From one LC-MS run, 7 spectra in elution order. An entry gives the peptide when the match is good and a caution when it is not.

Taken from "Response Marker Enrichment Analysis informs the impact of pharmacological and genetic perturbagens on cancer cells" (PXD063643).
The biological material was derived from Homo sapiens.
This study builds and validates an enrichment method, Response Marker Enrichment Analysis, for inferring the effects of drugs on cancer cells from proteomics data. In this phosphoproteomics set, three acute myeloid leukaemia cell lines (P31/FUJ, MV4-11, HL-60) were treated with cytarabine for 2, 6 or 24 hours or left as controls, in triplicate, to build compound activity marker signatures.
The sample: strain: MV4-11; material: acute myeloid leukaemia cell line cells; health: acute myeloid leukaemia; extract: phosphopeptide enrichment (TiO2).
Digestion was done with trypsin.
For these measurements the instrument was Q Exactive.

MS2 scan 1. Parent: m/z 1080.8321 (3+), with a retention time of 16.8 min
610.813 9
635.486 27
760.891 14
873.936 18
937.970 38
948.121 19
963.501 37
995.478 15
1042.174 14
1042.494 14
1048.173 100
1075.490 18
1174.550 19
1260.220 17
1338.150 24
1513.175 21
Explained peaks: {"y(8)": 963.501, "y(10)(2+) +EK": 610.813, "y(13)(2+) +NSV": 760.891, "y(15)(2+) +PE": 873.936, "y(17)(2+) +GA": 937.970, "y(18)(2+) +N(deam)": 995.478, "y(21)(2+) +NED": 1174.550, "precursor-98(3+)": 1048.173}
Suggested sequence: S(ph)NVVSPTKNEDN(deam)GAPENSVEKPHEKPEAR (90%)
Modifications: phosphorylation on S1 and deamidation on N12; Matched intensity: 62%

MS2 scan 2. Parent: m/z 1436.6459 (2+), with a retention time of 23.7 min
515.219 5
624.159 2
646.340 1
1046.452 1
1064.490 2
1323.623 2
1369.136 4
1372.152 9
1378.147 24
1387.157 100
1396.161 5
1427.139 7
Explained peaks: {"y(6)": 646.340, "b(5)": 515.219, "b(10)": 1046.452, "b(21)-98(2+)": 1064.490, "precursor-98(2+)": 1387.157, "precursor-18(2+)": 1427.139}
Suggested sequence: RGEGDAPFSEPGTTSTQRPSS(ph)PETATK picked at isotope +1 (30%); alternatively RGEGDAPFSEPGTTS(ph)TQRPSSPETATK picked at isotope +1 (10%); alternatively RGEGDAPFSEPGTTSTQRPS(ph)SPETATK picked at isotope +1 (5%)

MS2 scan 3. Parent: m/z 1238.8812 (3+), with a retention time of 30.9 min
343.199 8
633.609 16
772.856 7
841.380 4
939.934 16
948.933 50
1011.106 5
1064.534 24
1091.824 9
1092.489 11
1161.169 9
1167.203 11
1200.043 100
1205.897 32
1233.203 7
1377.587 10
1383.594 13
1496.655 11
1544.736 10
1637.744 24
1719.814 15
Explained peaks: {"y(3) +PQV": 343.199, "b(10)": 1064.534, "b(15)": 1544.736, "b(15)(2+)": 772.856, "b(16)(2+) +H": 841.380, "b(18)(2+) +SQ": 948.933, "b(26)(2+)": 1383.594, "y(16)-98": 1719.814, "b(18)-18(2+)": 939.934, "precursor-98(3+)": 1205.897}
Suggested sequence: RLLGPAPEDDGGHNDHSQPQASQDQDSHTLS(ph)PQV picked at isotope +1 (30%); alternatively RLLGPAPEDDGGHNDHSQPQASQDQDS(ph)HTLSPQV picked at isotope +1 (10%); alternatively RLLGPAPEDDGGHNDHSQPQAS(ph)QDQDSHTLSPQV picked at isotope +1 (5%); alternatively RLLGPAPEDDGGHNDHSQPQASQDQDSHT(ph)LSPQV picked at isotope +1 (5%)

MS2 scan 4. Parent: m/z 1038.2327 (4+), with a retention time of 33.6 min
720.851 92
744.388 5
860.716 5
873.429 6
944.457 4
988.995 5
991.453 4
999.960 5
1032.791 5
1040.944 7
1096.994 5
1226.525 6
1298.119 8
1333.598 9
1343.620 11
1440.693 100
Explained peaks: {"y(7)": 744.388, "y(8) +E": 873.429, "y(9) +A": 944.457, "y(13)": 1343.620, "y(14) +P": 1440.693, "y(14)(2+)": 720.851}
Suggested sequence: QYEGPLHHYRPQQES(ph)PSPQQQLPPSSQAEGMGQVPR picked at isotope +1 (20%); alternatively QYEGPLHHYRPQQESPS(ph)PQQQLPPSSQAEGMGQVPR picked at isotope +1 (20%); alternatively QY(ph)EGPLHHYRPQQESPSPQQQLPPSSQAEGMGQVPR picked at isotope +1 (5%); alternatively QYEGPLHHY(ph)RPQQESPSPQQQLPPSSQAEGMGQVPR picked at isotope +1 (5%)

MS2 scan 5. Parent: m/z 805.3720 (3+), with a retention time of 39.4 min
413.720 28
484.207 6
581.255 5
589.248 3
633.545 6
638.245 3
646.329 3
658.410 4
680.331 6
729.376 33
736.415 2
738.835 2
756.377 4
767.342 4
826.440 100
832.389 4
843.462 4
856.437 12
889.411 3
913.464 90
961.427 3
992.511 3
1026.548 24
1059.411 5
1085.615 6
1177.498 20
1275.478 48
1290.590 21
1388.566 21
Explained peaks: {"y(6)": 729.376, "y(7) +P": 826.440, "y(7)(2+)": 413.720, "y(8) +S": 913.464, "y(9) +I": 1026.548, "b(9)": 1059.411, "b(11) +TD": 1275.478, "b(11)(2+)": 638.245, "b(12) +L": 1388.566, "b(8)-98": 832.389, "b(9)-98": 961.427, "b(11)-98": 1177.498, "b(12)-98": 1290.590, "PQEE internal": 484.207, "PPQEE internal": 581.255, "PPQEEV internal": 680.331}
Suggested sequence: AFKTES(ph)GEETDLISPPQEEVK (60%); alternatively AFKT(ph)ESGEETDLISPPQEEVK (30%)

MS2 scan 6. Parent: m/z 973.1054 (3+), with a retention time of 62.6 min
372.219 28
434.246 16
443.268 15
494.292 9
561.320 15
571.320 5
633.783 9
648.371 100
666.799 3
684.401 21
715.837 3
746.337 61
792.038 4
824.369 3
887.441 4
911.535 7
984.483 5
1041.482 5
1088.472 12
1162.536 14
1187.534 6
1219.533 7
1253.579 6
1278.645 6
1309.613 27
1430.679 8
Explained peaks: {"y(3) +PQK": 372.219, "y(4) +A": 443.268, "y(5) +Q": 571.320, "y(6) +I": 684.401, "y(8) +NI": 911.535, "y(12)": 1430.679, "y(12)(2+)": 715.837, "y(18)(2+)": 1088.472, "y(22)-98(2+)": 1309.613, "b(8)-98": 887.441}
Suggested sequence: TVLS(ph)LFDEEEDKM(ox)EDQNIIQAPQK picked at isotope +1 (85%); alternatively T(ph)VLSLFDEEEDKM(ox)EDQNIIQAPQK picked at isotope +1 (5%)
Modifications: phosphorylation on S4 and oxidation on M13; Matched intensity: 33%

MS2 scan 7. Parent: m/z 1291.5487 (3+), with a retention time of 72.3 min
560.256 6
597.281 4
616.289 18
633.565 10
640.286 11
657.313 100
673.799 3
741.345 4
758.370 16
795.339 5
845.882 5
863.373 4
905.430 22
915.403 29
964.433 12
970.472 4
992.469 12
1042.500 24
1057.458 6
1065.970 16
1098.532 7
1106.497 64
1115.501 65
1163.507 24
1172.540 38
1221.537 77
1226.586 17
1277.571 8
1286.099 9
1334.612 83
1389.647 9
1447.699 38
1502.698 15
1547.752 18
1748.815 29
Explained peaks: {"y(4)": 560.256, "y(5) +P": 657.313, "y(6) +T": 758.370, "y(7) +F": 905.430, "y(8) +S": 992.469, "y(9) +N": 1106.497, "y(10) +D": 1221.537, "y(11) +L": 1334.612, "y(12) +L": 1447.699, "y(15) +SDV": 1748.815, "y(22)(2+)": 1277.571, "y(5)-17": 640.286, "y(6)-17": 741.345, "b(8)-98": 863.373, "b(10)-98": 1163.507, "b(14)-98(2+)": 795.339}
Suggested sequence: MS(ph)FSSNLNHYGMTHVAS(ph)VSDVLLDNSFTPPC(cam)QR picked at isotope +1 (15%); alternatively MSFS(ph)SNLNHYGMTHVAS(ph)VSDVLLDNSFTPPC(cam)QR picked at isotope +1 (15%); alternatively MSFSS(ph)NLNHYGMTHVAS(ph)VSDVLLDNSFTPPC(cam)QR picked at isotope +1 (15%); alternatively MS(ph)FSSNLNHYGMTHVASVS(ph)DVLLDNSFTPPC(cam)QR picked at isotope +1 (5%)